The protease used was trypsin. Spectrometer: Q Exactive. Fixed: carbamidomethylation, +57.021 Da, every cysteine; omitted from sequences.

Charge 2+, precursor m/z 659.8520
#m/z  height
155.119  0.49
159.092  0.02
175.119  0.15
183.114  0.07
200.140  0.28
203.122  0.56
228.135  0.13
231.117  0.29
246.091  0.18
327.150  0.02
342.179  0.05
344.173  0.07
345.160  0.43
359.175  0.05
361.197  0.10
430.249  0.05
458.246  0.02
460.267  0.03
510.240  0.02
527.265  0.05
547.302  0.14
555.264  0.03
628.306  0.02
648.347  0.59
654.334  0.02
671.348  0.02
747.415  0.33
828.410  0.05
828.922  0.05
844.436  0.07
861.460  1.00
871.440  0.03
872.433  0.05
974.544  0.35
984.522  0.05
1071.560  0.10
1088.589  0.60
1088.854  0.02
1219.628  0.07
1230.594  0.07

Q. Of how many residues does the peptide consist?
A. 11 residues in total.

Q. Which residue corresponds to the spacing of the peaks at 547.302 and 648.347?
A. A gap of 101.045 fits threonine (T), residue mass 101.048.

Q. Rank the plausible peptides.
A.
- VMNINVTSVWR | firm, 99%

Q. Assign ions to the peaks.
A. 159.092 is W immonium | 175.119 is y(1) | 200.140 is internal NI-CO | 203.122 is a(2) | 228.135 is internal NI | 231.117 is b(2) | 246.091 is internal MN | 327.150 is b(3)-H2O | 342.179 is internal NIN | 344.173 is y(2)-NH3 | 345.160 is b(3) | 359.175 is internal MNI | 361.197 is y(2) | 430.249 is a(4) | 458.246 is b(4) | 460.267 is y(3) | 547.302 is y(4) | 555.264 is b(5)-NH3 | 648.347 is y(5) | 654.334 is b(6)-NH3 | 747.415 is y(6) | 844.436 is y(7)-NH3 | 861.460 is y(7) | 974.544 is y(8) | 1071.560 is y(9)-NH3 | 1088.589 is y(9) | 1219.628 is y(10)

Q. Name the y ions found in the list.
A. y1, y2, y3, y4, y5, y6, y7, y8, y9 and y10.

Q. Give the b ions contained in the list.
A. b2, b3 and b4.

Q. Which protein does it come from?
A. Oxidoreductase, short-chain dehydrogenase/reductase family (BruAb1_0467, Q57ES2), residues 112 to 122.

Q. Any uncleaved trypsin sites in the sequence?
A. No.